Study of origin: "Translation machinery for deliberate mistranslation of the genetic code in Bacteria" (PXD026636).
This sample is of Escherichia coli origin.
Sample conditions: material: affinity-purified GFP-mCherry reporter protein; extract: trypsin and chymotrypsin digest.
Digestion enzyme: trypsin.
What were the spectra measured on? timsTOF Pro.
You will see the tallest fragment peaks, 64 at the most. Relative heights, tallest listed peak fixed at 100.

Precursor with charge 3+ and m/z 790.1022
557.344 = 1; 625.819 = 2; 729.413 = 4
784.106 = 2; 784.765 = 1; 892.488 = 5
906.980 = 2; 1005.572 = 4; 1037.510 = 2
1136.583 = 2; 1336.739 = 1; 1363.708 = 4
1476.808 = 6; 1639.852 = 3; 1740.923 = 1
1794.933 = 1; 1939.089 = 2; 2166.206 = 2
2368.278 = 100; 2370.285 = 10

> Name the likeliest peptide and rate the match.
MAQVVDKHQVNILYTAPTAIR
Estimated confidence: 0.99

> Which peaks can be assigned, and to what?
- prec+, 2368.278
- b13+, 1476.808
- y8+, 892.488
- y9+, 1005.572
- b12+, 1363.708
- y7+, 729.413
- b14+, 1639.852
- y19+, 2166.206
- y17+, 1939.089
- b10+, 1136.583
- b9+, 1037.510
- b11++, 625.819
- prec-H2O+++, 784.106
- y5+, 557.344
- b16-NH3+, 1794.933
- b15+, 1740.923

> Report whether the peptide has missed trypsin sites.
Number missed: 1, directly after K7.

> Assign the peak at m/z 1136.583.
At m/z 1136.583 the ion is b10+, which denotes the first 10 residues (MAQVVDKHQV), charge 1+.

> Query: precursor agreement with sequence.
Compared with the calculated m/z (790.0984), the error amounts to +4.8 ppm.

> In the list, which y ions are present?
y5, y7, y8, y9, y17 and y19.